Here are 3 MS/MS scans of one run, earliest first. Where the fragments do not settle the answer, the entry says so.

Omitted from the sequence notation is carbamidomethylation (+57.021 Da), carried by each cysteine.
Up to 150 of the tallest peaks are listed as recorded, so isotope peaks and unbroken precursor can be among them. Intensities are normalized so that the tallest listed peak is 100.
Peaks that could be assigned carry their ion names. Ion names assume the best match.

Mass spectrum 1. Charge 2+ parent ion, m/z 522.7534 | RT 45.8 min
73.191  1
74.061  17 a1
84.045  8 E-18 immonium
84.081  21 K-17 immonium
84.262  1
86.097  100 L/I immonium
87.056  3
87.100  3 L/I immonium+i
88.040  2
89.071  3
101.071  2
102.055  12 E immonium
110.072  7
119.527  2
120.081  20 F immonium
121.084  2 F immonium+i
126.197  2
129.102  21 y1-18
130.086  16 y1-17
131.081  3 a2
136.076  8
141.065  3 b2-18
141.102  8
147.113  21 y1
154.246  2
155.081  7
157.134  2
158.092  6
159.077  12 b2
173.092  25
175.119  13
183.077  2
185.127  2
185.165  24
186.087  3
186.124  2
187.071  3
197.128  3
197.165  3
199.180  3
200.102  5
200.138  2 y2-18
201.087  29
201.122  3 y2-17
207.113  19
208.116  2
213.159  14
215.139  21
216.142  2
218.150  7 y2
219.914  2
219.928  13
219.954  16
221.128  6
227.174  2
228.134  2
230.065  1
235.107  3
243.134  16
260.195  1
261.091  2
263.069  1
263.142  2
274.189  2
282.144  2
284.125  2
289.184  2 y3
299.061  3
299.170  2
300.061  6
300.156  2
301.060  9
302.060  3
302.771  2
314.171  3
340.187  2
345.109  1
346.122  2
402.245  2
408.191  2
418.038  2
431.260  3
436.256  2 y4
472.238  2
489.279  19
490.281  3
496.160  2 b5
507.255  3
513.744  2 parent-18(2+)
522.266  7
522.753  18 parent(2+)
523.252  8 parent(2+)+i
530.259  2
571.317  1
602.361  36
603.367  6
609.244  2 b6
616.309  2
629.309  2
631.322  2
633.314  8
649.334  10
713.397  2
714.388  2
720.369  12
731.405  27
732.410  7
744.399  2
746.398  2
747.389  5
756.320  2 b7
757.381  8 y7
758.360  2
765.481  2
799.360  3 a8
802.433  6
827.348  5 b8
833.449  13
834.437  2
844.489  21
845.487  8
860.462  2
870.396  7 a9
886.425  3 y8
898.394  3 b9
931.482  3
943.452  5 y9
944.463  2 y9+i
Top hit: TGEADIFAAK with a sodium ion in place of a proton (+21.982 Da) (unlocalised), probability 75%

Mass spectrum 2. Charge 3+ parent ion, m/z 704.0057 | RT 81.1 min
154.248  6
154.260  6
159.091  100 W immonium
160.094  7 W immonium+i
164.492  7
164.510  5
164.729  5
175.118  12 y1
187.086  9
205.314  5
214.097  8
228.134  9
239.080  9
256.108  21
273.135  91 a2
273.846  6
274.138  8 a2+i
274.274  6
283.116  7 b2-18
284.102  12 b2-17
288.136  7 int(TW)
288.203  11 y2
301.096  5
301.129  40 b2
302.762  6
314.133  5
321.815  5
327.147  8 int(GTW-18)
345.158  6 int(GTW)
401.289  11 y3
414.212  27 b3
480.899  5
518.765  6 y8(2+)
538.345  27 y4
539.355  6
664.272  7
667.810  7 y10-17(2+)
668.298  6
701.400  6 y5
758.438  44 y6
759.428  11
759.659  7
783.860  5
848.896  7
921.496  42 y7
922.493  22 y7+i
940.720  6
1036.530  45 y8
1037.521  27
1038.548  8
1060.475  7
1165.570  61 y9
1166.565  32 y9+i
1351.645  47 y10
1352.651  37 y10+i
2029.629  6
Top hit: NWLGTWWEDYGYHLIR isolated at M+1, probability 99%

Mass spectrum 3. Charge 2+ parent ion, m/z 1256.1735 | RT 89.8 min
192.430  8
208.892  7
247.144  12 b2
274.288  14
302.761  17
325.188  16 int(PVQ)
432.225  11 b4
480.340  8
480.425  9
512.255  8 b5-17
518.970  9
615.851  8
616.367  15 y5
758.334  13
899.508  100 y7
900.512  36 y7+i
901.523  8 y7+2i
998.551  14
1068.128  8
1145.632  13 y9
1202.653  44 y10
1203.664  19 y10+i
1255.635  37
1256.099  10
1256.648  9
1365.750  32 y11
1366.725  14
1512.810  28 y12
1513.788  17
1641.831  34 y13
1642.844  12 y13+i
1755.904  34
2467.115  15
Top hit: VFANPVQLEFYGFVPWSIIQR isolated at M+1, probability 90%

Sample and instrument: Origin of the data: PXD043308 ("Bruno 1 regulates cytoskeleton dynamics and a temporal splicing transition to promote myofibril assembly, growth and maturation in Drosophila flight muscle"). Species: Drosophila melanogaster. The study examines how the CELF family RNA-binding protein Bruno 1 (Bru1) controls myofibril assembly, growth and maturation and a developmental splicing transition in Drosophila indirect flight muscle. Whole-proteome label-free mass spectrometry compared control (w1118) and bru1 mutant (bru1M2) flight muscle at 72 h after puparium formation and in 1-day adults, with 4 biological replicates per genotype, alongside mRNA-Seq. Cleavage enzyme: trypsin. These are HCD spectra acquired on Q Exactive HF.